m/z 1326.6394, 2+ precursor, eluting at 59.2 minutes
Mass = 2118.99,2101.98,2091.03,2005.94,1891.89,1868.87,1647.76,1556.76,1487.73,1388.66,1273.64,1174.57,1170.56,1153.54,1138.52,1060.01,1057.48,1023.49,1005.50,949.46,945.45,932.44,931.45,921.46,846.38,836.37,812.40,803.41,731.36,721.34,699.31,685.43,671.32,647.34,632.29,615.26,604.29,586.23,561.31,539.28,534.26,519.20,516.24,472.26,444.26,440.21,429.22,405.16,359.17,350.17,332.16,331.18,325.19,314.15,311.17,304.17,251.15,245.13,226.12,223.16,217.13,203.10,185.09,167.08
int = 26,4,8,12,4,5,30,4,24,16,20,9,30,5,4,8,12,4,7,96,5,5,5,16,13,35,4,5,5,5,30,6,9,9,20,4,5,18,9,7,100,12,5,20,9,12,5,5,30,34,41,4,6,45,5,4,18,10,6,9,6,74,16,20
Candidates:
- HLPNVC(+57.02)DIPQVDVC(+57.02)PFNIPSFPS	99%
Theoretical neutral mass: 2651.2512 Da
Error: +4.9 ppm
Intensity explained: 75%
Cleavages seen: 15 of 22
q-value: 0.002
Order not fixed by the main ion series: H1-L2, P3-V5, P9-Q10, P15-F16, P19-S20, P22-S23
Interpreted peaks: {"y(2)-H2O": 185.09, "y(2)": 203.10, "int. PF-CO": 217.13, "a(2)": 223.16, "int. PQ": 226.12, "int. PF": 245.13, "b(2)": 251.15, "int. PNV": 311.17, "int. LPN": 325.19, "y(3)-H2O": 332.16, "y(3)": 350.17, "int. PFN": 359.17, "int. C(+57.02)PF": 405.16, "int. PSFP": 429.22, "int. PQVD": 440.21, "int. PFNI": 472.26, "y(5)-H2O": 516.24, "int. C(+57.02)PFN": 519.20, "y(5)": 534.26, "int. PQVDV": 539.28, "b(5)": 561.31, "int. PNVC(+57.02)D": 586.23, "y(6)": 647.34, "int. PNVC(+57.02)DI": 699.31, "b(6)": 721.34, "b(7)": 836.37, "a(8)": 921.46, "b(8)-H2O": 931.45, "b(8)-NH3": 932.44, "b(8)": 949.46, "y(9)": 1005.50, "b(18)++": 1060.01, "b(10)": 1174.57, "b(11)": 1273.64, "b(12)": 1388.66, "b(13)": 1487.73, "b(14)": 1647.76, "b(16)": 1891.89, "b(17)": 2005.94, "b(18)-NH3": 2101.98}

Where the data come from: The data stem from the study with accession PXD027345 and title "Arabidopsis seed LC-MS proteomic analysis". Species sampled: Arabidopsis thaliana. The study follows total protein levels in Arabidopsis seeds at five physiological stages of germination: dry seed and 6, 26, 48 and 72 hours after imbibition, each in three biological replicates. The proteome was compared with total and polysome-associated mRNA from the same extracts to test whether changes in polysome association precede changes in protein abundance. Conditions of this sample: strain: Columbia-0; material: germinating seeds; genotype: wild type; extract: total protein, chloroform/methanol precipitation, tryptic digest. Proteolysis: trypsin. Mass spectrometer Q Exactive HF, fragmentation HCD.